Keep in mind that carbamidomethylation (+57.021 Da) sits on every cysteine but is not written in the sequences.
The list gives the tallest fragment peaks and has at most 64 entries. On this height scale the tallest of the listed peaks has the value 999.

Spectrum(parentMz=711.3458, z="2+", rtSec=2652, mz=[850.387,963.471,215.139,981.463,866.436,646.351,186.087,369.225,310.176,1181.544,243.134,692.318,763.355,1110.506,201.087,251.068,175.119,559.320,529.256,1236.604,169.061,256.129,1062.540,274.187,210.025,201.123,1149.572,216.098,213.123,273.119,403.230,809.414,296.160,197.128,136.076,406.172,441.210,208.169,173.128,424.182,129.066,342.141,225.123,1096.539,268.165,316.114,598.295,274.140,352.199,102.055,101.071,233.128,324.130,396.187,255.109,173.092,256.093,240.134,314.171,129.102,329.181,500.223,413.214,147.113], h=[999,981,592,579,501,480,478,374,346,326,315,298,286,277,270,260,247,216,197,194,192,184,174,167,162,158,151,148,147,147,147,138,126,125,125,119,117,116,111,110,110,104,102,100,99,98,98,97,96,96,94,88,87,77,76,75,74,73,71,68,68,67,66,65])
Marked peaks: {"y1": 175.12, "y3": 369.23, "y4": 529.26, "y5": 692.32, "y6": 763.36, "y7": 850.39, "y8": 963.47, "y9": 1062.54, "y10": 1149.57, "y11": 1236.60, "b2": 186.09, "b3": 273.12, "y3-17": 352.20, "b2-17": 169.06, "b3-18": 255.11, "b3-17": 256.09, "b4-18": 342.14, "b5-18": 441.21, "int. IS-28": 173.13, "int. IS": 201.12, "int. QS": 216.10, "int. SSV-18": 256.13, "int. SSV": 274.14, "Imm-Q": 101.07, "Imm-Y": 136.08}
Top hit: GQSSVISAYCPPR - confident, 99%
Molecular formula: C60H96N18O20S | Calculated monoisotopic mass: 1420.6769 Da | Matched intensity: 46% | Backbone bonds with an ion: 10 of 12 | From protein: Uncharacterized protein (PLOB_00012786, A0ABN8R1K1) | Measured neutral mass: 1420.677 Da | Stretches of unproven order: G1-Q2

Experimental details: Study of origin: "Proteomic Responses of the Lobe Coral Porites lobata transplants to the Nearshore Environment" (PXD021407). Sample from Porites lobata. Recorded for this sample: material: coral fragment; extract: host S9 post-mitochondrial protein fraction, tryptic digest. The peptides result from digestion with trypsin. Fragmentation was carried out by HCD, with Q Exactive as the instrument.